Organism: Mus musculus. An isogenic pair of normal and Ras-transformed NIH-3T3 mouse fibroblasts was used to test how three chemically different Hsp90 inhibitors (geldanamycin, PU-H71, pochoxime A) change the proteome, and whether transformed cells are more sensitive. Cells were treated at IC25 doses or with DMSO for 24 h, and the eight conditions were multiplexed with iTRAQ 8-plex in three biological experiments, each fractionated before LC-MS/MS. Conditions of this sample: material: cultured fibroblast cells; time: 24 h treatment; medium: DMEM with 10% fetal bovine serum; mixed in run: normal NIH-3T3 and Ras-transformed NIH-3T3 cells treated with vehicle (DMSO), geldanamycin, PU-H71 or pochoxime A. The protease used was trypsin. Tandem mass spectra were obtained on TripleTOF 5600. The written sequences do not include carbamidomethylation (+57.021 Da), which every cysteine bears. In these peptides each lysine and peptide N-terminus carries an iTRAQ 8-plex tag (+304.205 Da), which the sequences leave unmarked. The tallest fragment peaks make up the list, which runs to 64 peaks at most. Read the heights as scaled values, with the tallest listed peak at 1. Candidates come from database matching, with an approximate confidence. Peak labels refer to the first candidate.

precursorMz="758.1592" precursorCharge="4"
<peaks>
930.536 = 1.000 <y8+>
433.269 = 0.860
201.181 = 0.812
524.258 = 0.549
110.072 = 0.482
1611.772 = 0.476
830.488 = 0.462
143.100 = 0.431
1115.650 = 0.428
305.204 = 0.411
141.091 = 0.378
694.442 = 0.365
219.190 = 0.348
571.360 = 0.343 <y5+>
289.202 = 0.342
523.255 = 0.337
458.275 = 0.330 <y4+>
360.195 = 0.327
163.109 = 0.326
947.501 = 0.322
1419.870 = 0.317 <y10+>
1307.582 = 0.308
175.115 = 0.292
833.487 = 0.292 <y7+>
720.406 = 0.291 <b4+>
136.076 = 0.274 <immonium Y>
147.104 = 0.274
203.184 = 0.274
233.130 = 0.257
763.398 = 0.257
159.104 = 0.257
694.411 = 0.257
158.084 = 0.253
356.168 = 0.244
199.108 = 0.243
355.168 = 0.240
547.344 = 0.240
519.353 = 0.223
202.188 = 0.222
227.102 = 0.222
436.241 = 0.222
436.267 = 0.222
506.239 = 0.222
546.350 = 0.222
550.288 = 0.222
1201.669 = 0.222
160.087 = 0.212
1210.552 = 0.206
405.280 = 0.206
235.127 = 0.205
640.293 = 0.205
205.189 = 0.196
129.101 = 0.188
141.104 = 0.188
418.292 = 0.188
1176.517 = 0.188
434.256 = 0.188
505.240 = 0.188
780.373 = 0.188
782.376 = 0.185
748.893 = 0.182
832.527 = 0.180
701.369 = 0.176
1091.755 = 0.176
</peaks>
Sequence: MNLGVGAYRDDNGKPYVLPSVR 90%
Mods: only the fixed ones
Molecular formula: C120[13C]14H217N37[15N]2O38S
Monoisotopic mass: 3028.6378 Da
Intensity explained: 15%
Bonds covered: 6 of 21
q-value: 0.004
Protein match: Aspartate aminotransferase, mitochondrial (Got2, P05202)
Protein positions: 60-81
Species: Mus musculus
Precursor neutral mass: 3028.608 Da
Residues whose order the peaks leave open: M1-G4, V5-N12, G13-K14, Y16-V17, P19-R22